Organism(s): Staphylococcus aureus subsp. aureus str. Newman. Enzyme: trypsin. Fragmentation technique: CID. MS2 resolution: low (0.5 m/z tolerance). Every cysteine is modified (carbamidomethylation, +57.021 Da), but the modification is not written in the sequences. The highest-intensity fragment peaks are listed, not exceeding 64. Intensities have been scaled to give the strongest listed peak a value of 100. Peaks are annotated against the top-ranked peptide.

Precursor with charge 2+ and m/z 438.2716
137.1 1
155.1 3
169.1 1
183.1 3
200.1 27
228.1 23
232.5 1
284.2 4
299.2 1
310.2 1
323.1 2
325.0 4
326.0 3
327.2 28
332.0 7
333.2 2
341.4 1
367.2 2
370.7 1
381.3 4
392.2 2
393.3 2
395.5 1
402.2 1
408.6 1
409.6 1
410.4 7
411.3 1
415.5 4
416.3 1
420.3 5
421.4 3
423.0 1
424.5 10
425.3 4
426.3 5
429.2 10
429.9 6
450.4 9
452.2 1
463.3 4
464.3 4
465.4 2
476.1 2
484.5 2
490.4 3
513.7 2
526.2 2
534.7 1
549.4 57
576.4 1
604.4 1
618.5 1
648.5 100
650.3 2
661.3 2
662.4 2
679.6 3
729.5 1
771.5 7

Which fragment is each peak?
450.4 -> y4; 549.4 -> y5 +V; 648.5 -> y6 +V; 381.3 -> y7^2+ +L; 228.1 -> b2 +NL; 327.2 -> b3 +V; 426.3 -> b4 +V; 200.1 -> a2; 429.2 -> parent-H2O^2+

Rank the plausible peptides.
NLVVGFVK
Confidence: almost certain, 99%

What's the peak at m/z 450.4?
m/z 450.4 = y4; the last 4 residues (GFVK), charge 1+.

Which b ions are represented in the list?
b2, b3 and b4.

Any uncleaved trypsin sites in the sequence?
No.